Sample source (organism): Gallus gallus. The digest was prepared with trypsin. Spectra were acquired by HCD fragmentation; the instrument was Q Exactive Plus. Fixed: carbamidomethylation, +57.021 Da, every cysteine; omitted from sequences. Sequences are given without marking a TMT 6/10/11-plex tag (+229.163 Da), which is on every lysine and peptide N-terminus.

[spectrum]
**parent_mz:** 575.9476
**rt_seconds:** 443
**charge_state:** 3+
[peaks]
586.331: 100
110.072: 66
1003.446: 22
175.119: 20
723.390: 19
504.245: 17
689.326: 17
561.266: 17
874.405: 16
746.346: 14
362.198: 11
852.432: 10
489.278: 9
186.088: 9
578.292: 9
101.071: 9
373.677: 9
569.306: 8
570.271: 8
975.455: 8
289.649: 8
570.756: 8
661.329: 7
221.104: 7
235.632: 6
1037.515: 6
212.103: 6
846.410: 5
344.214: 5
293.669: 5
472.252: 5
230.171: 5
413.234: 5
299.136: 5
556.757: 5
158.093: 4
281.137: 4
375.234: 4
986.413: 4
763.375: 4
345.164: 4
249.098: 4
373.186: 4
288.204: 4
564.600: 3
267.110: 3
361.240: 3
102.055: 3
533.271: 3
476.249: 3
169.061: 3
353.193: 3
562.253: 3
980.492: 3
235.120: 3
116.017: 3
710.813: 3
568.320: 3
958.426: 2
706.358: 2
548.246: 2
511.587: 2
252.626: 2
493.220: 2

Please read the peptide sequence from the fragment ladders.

For precursor m/z 575.9476 and charge 3+: neutral mass 1724.821 Da.

y series, C-terminal end first, starting from the mass of water plus a proton (19.018):
y1 175.119: +156.101 = R
y2 288.204: +113.085 = L/I
y3 375.234: +87.030 = S
y4 489.278: +114.044 = N
y5 586.331: +97.053 = P
y6 723.390: +137.059 = H
y7 852.432: +129.042 = E
y8 980.492: +128.060 = Q
y9 1037.515: +57.023 = G
End of the y ladder to MH+: 688.31 = a gap, left open

b ladder as read from the N-terminus, with a proton (1.007) as the base:
b(n) 344.214: +343.207 = a gap consistent with N, or G + G, after taking off the terminal +229.16
b(n) 504.245: +160.031 = C(+57.02)
b(n) 561.266: +57.021 = G
b(n) 689.326: +128.060 = Q
b(n) 746.346: +57.020 = G
b(n) 874.405: +128.059 = Q
b(n) 1003.446: +129.041 = E

These steps get as far as (343.207 Da)CGQGQEHPNSLR, leaving the gaps open. I and L are not distinguished.

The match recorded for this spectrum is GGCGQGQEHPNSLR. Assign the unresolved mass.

- [TMT6plex]-GG: calculated 343.206, observed 343.207
Peptide mass: 1724.822 Da (calculated).

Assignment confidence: 99%
Fragment ions: {"101.071": "imm Q", "102.055": "imm E", "110.072": "imm H", "158.093": "y1-NH3", "175.119": "y1", "186.088": "internal GQ", "212.103": "internal PN", "230.171": "whole tag", "235.120": "internal HP", "249.098": "internal EH-H2O", "267.110": "internal EH", "288.204": "y2", "293.669": "y5(2+)", "299.136": "internal PNS", "344.214": "b2", "353.193": "y6-H2O(2+)", "362.198": "y6(2+)", "375.234": "y3", "472.252": "y4-NH3", "476.249": "a3", "489.278": "y4", "504.245": "b3", "533.271": "a4", "561.266": "b4", "568.320": "y5-H2O", "569.306": "y5-NH3", "570.271": "precursor-NH3(3+)", "570.756": "b9(2+)", "586.331": "y5", "661.329": "a5", "689.326": "b5", "706.358": "y6-NH3", "710.813": "b12-H2O(2+)", "723.390": "y6", "746.346": "b6", "846.410": "a7", "852.432": "y7", "874.405": "b7", "975.455": "a8", "980.492": "y8", "986.413": "b8-NH3", "1003.446": "b8", "1037.515": "y9"}